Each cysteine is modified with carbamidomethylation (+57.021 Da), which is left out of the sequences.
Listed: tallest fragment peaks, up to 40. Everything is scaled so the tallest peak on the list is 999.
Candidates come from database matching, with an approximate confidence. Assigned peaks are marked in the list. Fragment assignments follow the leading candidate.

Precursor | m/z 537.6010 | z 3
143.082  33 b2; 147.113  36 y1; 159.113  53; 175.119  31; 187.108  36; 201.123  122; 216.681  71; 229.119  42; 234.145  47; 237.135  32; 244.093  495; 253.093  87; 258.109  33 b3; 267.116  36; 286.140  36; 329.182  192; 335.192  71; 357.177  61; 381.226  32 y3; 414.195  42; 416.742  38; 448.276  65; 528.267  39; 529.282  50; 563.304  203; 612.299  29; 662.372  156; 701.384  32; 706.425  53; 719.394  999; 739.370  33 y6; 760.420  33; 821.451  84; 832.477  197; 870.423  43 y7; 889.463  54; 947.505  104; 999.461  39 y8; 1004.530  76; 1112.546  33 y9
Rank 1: AADLQLEMTQEPHK (0.90)
PTMs: none
Formula: C68H111N19O24S
Calculated monoisotopic mass: 1609.7770 Da
Mass error: +2.6 ppm
Share of listed intensity explained: 7%
Cleavages seen: 8 of 13
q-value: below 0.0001
Source protein: Branched-chain-amino-acid aminotransferase, mitochondrial (BCAT2, Q5EA40)
Organism: Bos taurus
Probably co-isolated: AGDLGVDLTSK [z=2] - 234.145 is y2 | 244.093 is b3 | 335.192 is y3 | 357.177 is b4 | 448.276 is y4 | 563.304 is y5 | 662.372 is y6 | 719.394 is y7 | 832.477 is y8 | 947.505 is y9 | 1004.530 is y10

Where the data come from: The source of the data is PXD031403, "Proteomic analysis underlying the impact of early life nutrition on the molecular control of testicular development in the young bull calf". The biological material was derived from Bos taurus. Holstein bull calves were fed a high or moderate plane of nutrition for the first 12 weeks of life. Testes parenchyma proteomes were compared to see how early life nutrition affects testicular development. Conditions of this sample: material: testes parenchyma. Proteins were cut into peptides with trypsin. How were the spectra acquired? On Q Exactive, using HCD.